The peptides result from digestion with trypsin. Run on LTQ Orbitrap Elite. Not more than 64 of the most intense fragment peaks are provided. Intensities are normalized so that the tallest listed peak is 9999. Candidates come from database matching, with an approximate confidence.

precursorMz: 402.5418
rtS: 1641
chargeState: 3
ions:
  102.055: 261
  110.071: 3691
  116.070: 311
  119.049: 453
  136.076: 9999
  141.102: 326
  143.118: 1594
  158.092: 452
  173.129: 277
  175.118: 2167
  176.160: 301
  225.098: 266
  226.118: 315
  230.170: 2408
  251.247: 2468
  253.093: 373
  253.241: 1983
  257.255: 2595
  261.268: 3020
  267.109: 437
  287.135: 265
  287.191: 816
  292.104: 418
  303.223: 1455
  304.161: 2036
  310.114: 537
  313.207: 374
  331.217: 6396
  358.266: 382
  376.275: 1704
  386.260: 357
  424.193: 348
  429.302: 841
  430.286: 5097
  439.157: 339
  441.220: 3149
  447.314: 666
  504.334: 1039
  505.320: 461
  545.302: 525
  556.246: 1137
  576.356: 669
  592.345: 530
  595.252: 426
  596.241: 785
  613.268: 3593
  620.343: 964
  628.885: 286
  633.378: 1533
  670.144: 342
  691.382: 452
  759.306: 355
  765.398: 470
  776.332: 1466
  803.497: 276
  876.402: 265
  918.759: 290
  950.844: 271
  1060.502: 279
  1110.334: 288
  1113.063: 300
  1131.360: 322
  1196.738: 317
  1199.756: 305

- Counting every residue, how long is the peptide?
  A total of 8 residues.

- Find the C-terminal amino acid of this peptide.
  Arginine, written R.

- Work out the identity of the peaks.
    175.118 y1
  304.161 y2
  441.220 y3
  556.246 y4
  613.268 y5
  776.332 y6
  331.217 b1
  430.286 b2
  765.398 b5
  158.092 y1-NH3
  287.135 y2-NH3
  424.193 y3-NH3
  595.252 y5-H2O
  596.241 y5-NH3
  759.306 y6-NH3
  303.223 a1
  225.098 DH-CO internal
  253.093 DH internal
  267.109 HE internal
  310.114 GDH internal
  439.157 GDHE internal
  102.055 Imm-E
  110.071 Imm-H
  136.076 Imm-Y
  230.170 cleaved tag

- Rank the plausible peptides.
  1) [+229.1629]-TVYGDHER (almost certain)

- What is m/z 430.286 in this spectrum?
  The annotation at m/z 430.286 is b2, which stands for the first 2 residues (TV), charge 1+.

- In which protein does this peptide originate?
  acetate--CoA ligase (MGAL_10B092224A, A0A8B6DFH9), residues 103 to 110.

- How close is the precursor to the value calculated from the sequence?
  -0.3 ppm, based on a calculated m/z of 402.5419.